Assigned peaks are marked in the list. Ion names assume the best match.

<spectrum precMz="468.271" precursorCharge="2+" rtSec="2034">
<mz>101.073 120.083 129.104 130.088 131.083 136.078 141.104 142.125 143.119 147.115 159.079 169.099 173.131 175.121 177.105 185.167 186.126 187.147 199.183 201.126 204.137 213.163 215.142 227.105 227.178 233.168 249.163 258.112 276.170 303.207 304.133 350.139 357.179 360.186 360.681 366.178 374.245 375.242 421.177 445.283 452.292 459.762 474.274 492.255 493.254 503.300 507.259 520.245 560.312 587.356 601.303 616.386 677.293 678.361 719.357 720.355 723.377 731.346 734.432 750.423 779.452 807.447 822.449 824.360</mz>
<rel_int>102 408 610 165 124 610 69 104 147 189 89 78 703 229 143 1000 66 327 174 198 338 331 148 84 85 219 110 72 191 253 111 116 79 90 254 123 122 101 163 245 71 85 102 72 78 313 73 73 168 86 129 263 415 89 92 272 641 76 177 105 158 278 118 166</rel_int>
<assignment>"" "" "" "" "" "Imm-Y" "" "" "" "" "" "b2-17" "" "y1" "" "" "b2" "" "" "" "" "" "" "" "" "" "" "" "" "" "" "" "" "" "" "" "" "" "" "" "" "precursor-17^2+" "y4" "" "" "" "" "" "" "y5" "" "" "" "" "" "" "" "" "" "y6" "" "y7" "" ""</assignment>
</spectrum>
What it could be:
1) KGYLAIDR [0.90]
Calculated mass: 934.5236 Da; Explained intensity: 13%; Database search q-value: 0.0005

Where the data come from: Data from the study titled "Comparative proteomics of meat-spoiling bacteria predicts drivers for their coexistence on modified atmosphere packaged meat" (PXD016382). Conditions of this sample: material: bacterial cells; medium: meat simulation medium; time: exponential growth phase. Digest: trypsin. Run on Q Exactive HF-X, fragmented with HCD.